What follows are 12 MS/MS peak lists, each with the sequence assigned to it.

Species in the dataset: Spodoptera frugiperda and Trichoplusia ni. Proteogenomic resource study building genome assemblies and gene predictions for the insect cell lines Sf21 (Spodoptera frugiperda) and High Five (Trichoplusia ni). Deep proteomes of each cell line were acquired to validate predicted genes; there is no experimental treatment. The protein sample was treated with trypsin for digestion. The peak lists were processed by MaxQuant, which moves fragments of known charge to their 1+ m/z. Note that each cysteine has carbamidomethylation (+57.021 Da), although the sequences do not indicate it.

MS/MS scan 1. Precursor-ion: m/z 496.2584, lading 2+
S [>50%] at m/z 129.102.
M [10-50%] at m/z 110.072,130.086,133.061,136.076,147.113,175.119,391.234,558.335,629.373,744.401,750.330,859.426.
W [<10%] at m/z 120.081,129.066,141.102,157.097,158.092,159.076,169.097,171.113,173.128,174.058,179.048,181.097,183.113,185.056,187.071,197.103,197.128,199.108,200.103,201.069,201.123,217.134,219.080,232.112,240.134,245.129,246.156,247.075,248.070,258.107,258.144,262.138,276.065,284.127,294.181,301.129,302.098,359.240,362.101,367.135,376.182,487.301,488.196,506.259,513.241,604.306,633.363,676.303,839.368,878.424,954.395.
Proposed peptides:
* LKDEDPFK: secure, 99%
Elemental formula: C45H70N10O15
Order not shown by the fragments: D3-E4
Peak labels: 129.102 = y1-H2O, 391.234 = y3, 147.113 = y1, 130.086 = y1-NH3, 750.330 = y6, 120.081 = Imm-F, 294.181 = y2, 878.424 = y7, 506.259 = y4

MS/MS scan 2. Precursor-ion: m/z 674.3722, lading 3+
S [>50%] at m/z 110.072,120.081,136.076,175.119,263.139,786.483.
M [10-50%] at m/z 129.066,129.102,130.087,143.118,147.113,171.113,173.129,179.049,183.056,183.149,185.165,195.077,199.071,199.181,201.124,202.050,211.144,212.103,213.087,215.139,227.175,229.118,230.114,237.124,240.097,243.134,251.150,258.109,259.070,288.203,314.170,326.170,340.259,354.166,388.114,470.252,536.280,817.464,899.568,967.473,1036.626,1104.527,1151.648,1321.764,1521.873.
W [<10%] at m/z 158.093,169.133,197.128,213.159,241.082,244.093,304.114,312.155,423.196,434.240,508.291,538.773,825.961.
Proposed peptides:
* QELESLGLDHLLGTNLLR: secure, 99%
Elemental formula: C88H149N25O29
Order not shown by the fragments: Q1-E2, S5-L6, G7-L8, L12-L16
Peak labels: 786.483 = y7, 110.072 = Imm-H, 175.119 = y1, 899.568 = y8, 1036.626 = y9, 1104.527 = b10-H2O, 967.473 = b9-H2O, 199.181 = internal LL-CO, 227.175 = internal LL, 1321.764 = y12, 1521.873 = y14, 215.139 = internal EL-CO, 201.124 = internal SL, 258.109 = b2, 354.166 = b3-NH3, 243.134 = internal EL, 240.097 = b2-H2O, 230.114 = a2, 143.118 = internal LG-CO, 173.129 = internal SL-CO, 251.150 = internal HL, 1151.648 = y10, 288.203 = y2, 229.118 = internal LD, 171.113 = internal LG, 241.082 = b2-NH3, 158.093 = y1-NH3, 423.196 = internal GLDH, 825.961 = y15^2

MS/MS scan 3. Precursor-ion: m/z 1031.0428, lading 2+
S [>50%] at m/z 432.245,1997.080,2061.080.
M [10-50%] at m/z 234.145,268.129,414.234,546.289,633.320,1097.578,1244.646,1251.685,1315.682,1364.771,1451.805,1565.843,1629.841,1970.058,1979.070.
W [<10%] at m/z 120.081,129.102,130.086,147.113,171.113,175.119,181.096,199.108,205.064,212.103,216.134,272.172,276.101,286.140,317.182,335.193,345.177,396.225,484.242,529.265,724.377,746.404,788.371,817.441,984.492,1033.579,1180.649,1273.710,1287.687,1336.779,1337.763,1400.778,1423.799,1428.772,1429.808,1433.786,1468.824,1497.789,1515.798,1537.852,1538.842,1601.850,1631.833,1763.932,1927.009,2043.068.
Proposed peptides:
* M[Oxidation]GALNERPVIFALSNPTSK: secure, 99%
Elemental formula: C90H149N25O28S
Order not shown by the fragments: M1-G2, L4-E6, P8-V9
Peak labels: 432.245 = y4, 2061.080 = precursor, 1565.843 = b15-CH4SO, 234.145 = y2, 1315.682 = b12, 1251.685 = b12-CH4SO, 1629.841 = b15, 1097.578 = b10, 1244.646 = b11, 414.234 = y4-H2O, 1364.771 = b13-CH4SO, 633.320 = y6, 1451.805 = b14-CH4SO, 546.289 = y5, 268.129 = internal PTS-H2O, 129.102 = y1-H2O, 1180.649 = b11-CH4SO, 1515.798 = b14, 1428.772 = b13, 216.134 = y2-H2O, 1033.579 = b10-CH4SO, 276.101 = b3, 147.113 = y1, 120.081 = Imm-F, 205.064 = b2, 984.492 = b9, 335.193 = y3, 1273.710 = y12, 199.108 = internal PT, 1601.850 = a15, 212.103 = b3-CH4SO, 171.113 = internal PT-CO, 724.377 = b7-CH4SO, 746.404 = y7, 1497.789 = b14-H2O, 1429.808 = y13, 286.140 = internal PTS, 1400.778 = a13, 181.096 = internal PT-H2O, 529.265 = y5-NH3, 817.441 = y8, 130.086 = y1-NH3, 1287.687 = a12, 788.371 = b7, 1763.932 = b17-CH4SO, 317.182 = y3-H2O

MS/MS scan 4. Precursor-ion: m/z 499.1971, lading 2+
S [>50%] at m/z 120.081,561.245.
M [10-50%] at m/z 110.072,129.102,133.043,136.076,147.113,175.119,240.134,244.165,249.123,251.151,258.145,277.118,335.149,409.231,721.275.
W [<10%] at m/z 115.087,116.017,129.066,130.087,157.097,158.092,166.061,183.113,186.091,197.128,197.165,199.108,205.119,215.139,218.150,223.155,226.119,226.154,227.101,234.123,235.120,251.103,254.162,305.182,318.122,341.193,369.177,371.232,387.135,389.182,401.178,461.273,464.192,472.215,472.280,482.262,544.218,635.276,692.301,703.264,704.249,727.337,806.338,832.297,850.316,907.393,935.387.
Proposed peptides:
* FECPECR: secure, 99%
Elemental formula: C40H60N12O14S2
Order not shown by the fragments: none
Peak labels: 120.081 = Imm-F, 561.245 = y4, 721.275 = y5, 249.123 = a2, 133.043 = Imm-C(cam), 335.149 = y2, 175.119 = y1, 277.118 = b2, 850.316 = y6, 703.264 = y5-H2O, 544.218 = y4-NH3, 464.192 = y3, 387.135 = internal ECP, 318.122 = y2-NH3, 158.092 = y1-NH3, 704.249 = y5-NH3, 227.101 = internal PE, 199.108 = internal PE-CO

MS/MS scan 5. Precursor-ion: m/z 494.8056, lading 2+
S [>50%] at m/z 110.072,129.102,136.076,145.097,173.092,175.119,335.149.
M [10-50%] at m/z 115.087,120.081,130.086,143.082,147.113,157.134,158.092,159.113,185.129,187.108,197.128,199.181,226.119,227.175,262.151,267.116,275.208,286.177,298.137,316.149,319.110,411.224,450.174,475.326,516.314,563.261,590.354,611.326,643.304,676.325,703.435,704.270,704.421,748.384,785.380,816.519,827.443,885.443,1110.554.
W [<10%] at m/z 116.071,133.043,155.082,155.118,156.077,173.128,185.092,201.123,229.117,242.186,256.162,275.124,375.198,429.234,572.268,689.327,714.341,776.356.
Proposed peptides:
* TAILDSLKK: secure, 99%
Elemental formula: C44H81N11O14
Order not shown by the fragments: T1-A2, S6-L7
Peak labels: 145.097 = a2, 129.102 = y1-H2O, 173.092 = b2, 703.435 = y6, 816.519 = y7, 147.113 = y1, 275.208 = y2, 130.086 = y1-NH3, 590.354 = y5, 475.326 = y4, 316.149 = internal LDS, 298.137 = internal LDS-H2O, 286.177 = b3, 429.234 = internal ILDS, 155.082 = b2-H2O

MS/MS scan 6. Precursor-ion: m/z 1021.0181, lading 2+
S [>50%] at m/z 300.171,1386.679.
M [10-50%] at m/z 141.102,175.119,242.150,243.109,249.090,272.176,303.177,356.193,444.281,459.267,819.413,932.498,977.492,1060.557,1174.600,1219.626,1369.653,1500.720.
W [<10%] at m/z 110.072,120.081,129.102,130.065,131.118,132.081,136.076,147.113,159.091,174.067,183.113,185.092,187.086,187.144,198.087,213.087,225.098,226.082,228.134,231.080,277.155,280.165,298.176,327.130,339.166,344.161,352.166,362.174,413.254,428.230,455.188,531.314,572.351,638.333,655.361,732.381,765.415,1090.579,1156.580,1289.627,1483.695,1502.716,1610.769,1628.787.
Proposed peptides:
* LWLQNPDNQISCIGVGAR: secure, 99%
Elemental formula: C88H141N27O27S
Order not shown by the fragments: L1-W2, G14-V15, G16-A17
Peak labels: 1386.679 = y13, 300.171 = b2, 819.413 = y8, 272.176 = a2, 459.267 = y5, 1174.600 = y11, 1500.720 = y14, 303.177 = y3, 932.498 = y9, 242.150 = internal LQ, 175.119 = y1, 356.193 = internal LQN, 1060.557 = y10, 243.109 = internal QN, 1369.653 = y13-NH3, 732.381 = y7, 413.254 = b3, 159.091 = Imm-W, 1289.627 = y12, 455.188 = internal QNPD, 572.351 = y6, 1483.695 = y14-NH3, 428.230 = internal WLQ, 327.130 = internal NPD, 638.333 = b5-NH3, 185.092 = internal PD-CO, 1628.787 = y15, 1610.769 = y15-H2O, 228.134 = internal VGA, 213.087 = internal PD, 1156.580 = y11-H2O, 655.361 = b5

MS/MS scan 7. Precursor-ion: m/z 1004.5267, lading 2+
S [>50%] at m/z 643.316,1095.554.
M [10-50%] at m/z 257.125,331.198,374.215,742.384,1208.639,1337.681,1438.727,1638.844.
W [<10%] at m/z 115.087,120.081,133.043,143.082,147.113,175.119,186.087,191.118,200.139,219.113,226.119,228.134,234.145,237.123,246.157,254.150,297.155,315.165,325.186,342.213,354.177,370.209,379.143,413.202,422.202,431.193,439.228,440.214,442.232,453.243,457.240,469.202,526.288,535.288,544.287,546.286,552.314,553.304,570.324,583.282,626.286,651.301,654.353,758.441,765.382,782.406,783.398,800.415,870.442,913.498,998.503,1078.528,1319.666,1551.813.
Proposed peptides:
* AANISLTELPQQVPGDQAR: secure, 99%
Elemental formula: C85H142N26O30
Order not shown by the fragments: P14-D16
Peak labels: 1095.554 = y10, 643.316 = y6, 374.215 = y3, 257.125 = b3, 1208.639 = y11, 1438.727 = y13, 1337.681 = y12, 1638.844 = y15, 742.384 = y7, 342.213 = a4, 325.186 = internal QVP, 175.119 = y1, 370.209 = b4, 626.286 = y6-NH3, 354.177 = internal PQQ, 453.243 = internal PQQV, 1551.813 = y14, 439.228 = b5-H2O, 200.139 = internal NI-CO, 143.082 = b2, 254.150 = internal VPG, 457.240 = b5, 800.415 = b8, 228.134 = internal NI, 552.314 = b6-H2O, 440.214 = b5-NH3, 782.406 = b8-H2O, 226.119 = internal PQ, 1078.528 = y10-NH3, 186.087 = internal AN, 553.304 = b6-NH3, 870.442 = y8, 297.155 = internal NIS-H2O, 246.157 = y2, 570.324 = b6, 913.498 = b9, 469.202 = internal PGDQA, 998.503 = y9, 315.165 = internal NIS, 115.087 = a2, 1319.666 = y12-H2O

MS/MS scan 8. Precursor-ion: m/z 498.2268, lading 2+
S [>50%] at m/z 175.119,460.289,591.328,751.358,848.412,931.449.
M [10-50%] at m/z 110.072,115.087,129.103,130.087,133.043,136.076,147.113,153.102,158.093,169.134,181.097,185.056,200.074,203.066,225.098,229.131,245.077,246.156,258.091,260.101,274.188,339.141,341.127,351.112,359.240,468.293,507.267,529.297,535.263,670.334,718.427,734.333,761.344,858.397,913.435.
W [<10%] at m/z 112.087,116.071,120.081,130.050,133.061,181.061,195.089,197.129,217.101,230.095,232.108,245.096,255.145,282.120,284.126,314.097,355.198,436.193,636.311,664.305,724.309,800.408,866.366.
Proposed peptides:
* M[Oxidation]PCMTIAR: secure, 99%
Elemental formula: C39H70N12O12S3
Order not shown by the fragments: none
Peak labels: 848.412 = y7, 175.119 = y1, 751.358 = y6, 591.328 = y5, 460.289 = y4, 359.240 = y3, 181.097 = b2-CH4SO, 246.156 = y2, 734.333 = y6-NH3, 158.093 = y1-NH3, 229.131 = y2-NH3, 341.127 = b3-CH4SO, 133.043 = Imm-C(cam), 245.096 = b2, 217.101 = a2, 112.087 = Imm-R-NH3

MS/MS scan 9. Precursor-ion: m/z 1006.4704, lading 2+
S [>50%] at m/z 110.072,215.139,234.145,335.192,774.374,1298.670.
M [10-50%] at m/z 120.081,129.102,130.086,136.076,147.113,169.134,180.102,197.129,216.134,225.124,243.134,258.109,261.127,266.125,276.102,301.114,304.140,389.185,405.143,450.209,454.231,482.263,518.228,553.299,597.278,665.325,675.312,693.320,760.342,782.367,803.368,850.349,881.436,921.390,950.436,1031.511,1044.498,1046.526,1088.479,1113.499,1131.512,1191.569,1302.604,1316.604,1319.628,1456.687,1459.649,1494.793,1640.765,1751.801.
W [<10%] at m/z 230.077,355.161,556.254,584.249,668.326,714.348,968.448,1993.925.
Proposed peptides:
* EIEPSHQFYVNDAFTSK: secure, 99%
Elemental formula: C91H130N22O30
Order not shown by the fragments: E1-I2, P4-S5
Peak labels: 335.192 = y3, 234.145 = y2, 215.139 = a2, 110.072 = Imm-H, 1640.765 = y14, 120.081 = Imm-F, 129.102 = y1-H2O, 147.113 = y1, 553.299 = y5, 1191.569 = y10, 482.263 = y4, 693.320 = b6, 243.134 = b2, 450.209 = internal PSHQ, 1044.498 = y9, 1456.687 = y12, 782.367 = y7, 130.086 = y1-NH3, 225.124 = b2-H2O, 675.312 = b6-H2O, 266.125 = internal HQ, 216.134 = y2-H2O, 881.436 = y8, 1319.628 = y11, 760.342 = internal PSHQFY, 665.325 = a6, 803.368 = b7-H2O, 1113.499 = b9-H2O, 950.436 = b8-H2O, 1302.604 = y11-NH3, 136.076 = Imm-Y, 1751.801 = y15-H2O, 301.114 = internal NDA, 1459.649 = b12, 597.278 = internal PSHQF, 1131.512 = b9, 230.077 = internal ND, 968.448 = b8, 668.326 = y6

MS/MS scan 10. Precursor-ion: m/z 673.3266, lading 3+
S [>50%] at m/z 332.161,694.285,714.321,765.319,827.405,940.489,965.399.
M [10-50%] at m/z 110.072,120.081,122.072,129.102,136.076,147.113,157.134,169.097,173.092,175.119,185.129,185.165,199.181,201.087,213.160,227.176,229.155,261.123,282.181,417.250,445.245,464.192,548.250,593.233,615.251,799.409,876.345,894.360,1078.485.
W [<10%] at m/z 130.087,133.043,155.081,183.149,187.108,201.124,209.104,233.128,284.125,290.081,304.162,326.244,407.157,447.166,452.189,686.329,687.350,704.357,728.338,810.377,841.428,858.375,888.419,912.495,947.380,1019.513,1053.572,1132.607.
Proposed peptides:
* AHNEYVLLLAEATECER: secure, 99%
Elemental formula: C86H136N24O30S
Order not shown by the fragments: A1-H2, N3-E4
Peak labels: 827.405 = b7, 940.489 = b8, 714.321 = b6, 965.399 = y8, 694.285 = y5, 765.319 = y6, 894.360 = y7, 175.119 = y1, 213.160 = internal VL, 199.181 = internal LL-CO, 464.192 = y3, 185.165 = internal VL-CO, 136.076 = Imm-Y, 1078.485 = y9, 615.251 = b5, 593.233 = y4, 227.176 = internal LL, 201.087 = internal AE, 876.345 = y7-H2O, 110.072 = Imm-H, 173.092 = internal AT, 185.129 = internal LA, 799.409 = a7, 157.134 = internal LA-CO, 947.380 = y8-H2O, 452.189 = b4, 209.104 = b2, 447.166 = y3-NH3, 686.329 = a6, 304.162 = y2, 912.495 = a8, 407.157 = internal NEY, 326.244 = internal VLL, 810.377 = b7-NH3, 290.081 = internal EC, 1053.572 = b9, 155.081 = internal AT-H2O, 133.043 = Imm-C(cam)

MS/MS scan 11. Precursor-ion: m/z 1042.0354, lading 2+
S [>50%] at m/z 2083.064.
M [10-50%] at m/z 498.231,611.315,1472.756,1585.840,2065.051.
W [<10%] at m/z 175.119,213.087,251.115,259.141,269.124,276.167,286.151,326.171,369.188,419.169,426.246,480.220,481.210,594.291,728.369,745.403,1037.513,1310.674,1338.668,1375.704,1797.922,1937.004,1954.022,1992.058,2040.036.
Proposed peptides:
* ERPDLPPIQYEPVLCTR: secure, 99%
Elemental formula: C92H147N25O28S
Order not shown by the fragments: P3-D4, P7-Q9, Y10-E11, P12-C15
Peak labels: 2083.064 = precursor, 498.231 = b4, 1472.756 = y12, 1585.840 = y13, 611.315 = b5, 269.124 = b2-NH3, 745.403 = y6, 1954.022 = y16, 286.151 = b2, 1797.922 = y15, 1338.668 = b11, 175.119 = y1, 213.087 = internal PD, 1375.704 = y11, 419.169 = y3-NH3, 369.188 = internal RPD, 1310.674 = a11, 480.220 = b4-H2O, 1037.513 = y8, 1937.004 = y16-NH3, 326.171 = internal PDL, 276.167 = y2, 259.141 = y2-NH3, 594.291 = b5-NH3

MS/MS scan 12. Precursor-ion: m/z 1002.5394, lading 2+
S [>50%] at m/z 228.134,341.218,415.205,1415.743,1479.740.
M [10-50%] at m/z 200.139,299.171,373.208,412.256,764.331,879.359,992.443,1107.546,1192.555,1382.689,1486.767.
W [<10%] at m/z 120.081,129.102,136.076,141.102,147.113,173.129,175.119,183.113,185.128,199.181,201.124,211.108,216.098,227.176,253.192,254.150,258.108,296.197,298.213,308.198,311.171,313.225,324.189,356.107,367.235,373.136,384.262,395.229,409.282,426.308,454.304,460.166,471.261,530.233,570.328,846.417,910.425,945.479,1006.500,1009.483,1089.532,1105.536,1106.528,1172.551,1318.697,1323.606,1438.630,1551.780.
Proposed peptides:
* INLIAPPLYVM[Oxidation]TTSTPEK: secure, 99%
Elemental formula: C91H150N20O28S
Order not shown by the fragments: I1-N2, P7-L8, M11-T15, P16-E17
Peak labels: 228.134 = b2, 341.218 = b3, 1479.740 = y13, 1415.743 = y13-CH4SO, 412.256 = internal NLIA, 373.208 = y3, 200.139 = a2, 1382.689 = y12, 471.261 = internal PPLY, 570.328 = internal PPLYV, 1172.551 = y10, 147.113 = y1, 1009.483 = y9, 199.181 = internal LI-CO, 211.108 = b2-NH3, 324.189 = b3-NH3, 129.102 = y1-H2O, 308.198 = internal PPL, 227.176 = internal LI, 846.417 = y8-CH4SO, 185.128 = internal IA, 313.225 = a3, 426.308 = a4, 910.425 = y8, 1318.697 = y12-CH4SO, 454.304 = b4, 298.213 = internal LIA, 136.076 = Imm-Y